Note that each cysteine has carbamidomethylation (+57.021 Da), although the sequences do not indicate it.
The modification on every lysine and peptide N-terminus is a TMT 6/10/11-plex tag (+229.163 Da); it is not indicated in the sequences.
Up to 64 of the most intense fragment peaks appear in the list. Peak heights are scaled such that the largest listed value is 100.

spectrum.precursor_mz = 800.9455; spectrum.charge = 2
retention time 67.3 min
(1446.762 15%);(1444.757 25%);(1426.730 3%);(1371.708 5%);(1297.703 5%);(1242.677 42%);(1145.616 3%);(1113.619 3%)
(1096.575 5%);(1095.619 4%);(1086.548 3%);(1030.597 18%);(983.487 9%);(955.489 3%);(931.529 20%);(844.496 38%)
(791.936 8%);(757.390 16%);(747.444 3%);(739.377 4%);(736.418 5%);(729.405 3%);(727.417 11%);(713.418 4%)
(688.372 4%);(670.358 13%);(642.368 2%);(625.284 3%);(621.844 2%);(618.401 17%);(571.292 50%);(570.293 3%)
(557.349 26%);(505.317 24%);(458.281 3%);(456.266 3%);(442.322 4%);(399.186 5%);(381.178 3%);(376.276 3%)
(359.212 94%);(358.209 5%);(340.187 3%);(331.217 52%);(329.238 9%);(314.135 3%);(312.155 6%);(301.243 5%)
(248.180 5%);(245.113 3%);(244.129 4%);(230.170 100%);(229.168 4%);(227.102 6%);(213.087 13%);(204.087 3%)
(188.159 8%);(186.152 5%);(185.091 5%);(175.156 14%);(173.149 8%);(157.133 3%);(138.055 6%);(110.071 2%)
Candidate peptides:
* EPDVSPEIKE (50%)
* EPDVSPELKE (50%)
The I/L forms fit the peaks equally well.
Observed mass: 1599.876 Da
Peak labels for the leading candidate: 505.317 -> y2, 618.401 -> y3, 747.444 -> y4, 844.496 -> y5, 931.529 -> y6, 1030.597 -> y7, 1145.616 -> y8, 1242.677 -> y9, 621.844 -> y9²⁺, 359.212 -> b1, 456.266 -> b2, 571.292 -> b3, 670.358 -> b4, 757.390 -> b5, 983.487 -> b7, 1096.575 -> b8, 727.417 -> b9²⁺, 739.377 -> b5-H2O, 331.217 -> a1, 642.368 -> a4, 955.489 -> a7, 791.936 -> parent-H2O²⁺, 185.091 -> internal SP, 213.087 -> internal PD, 227.102 -> internal PE, 312.155 -> internal PDV, 314.135 -> internal SPE, 340.187 -> internal PEI, 399.186 -> internal PDVS, 625.284 -> internal PDVSPE, 230.170 -> cleaved tag

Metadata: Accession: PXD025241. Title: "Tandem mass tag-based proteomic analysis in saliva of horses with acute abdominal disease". The sample originates from Equus caballus. Saliva collected by Salivette; acetone precipitation, DTT reduction, iodoacetamide alkylation, trypsin digestion, TMT 6-plex labelling with pooled internal standard; nano-LC (UltiMate 3000 RSLCnano) with Q Exactive Plus MS/MS. The sample: material: saliva; mixed conditions: acute abdominal disease and healthy horses with pooled internal standard. Protease used: trypsin. Which instrument? Q Exactive Plus.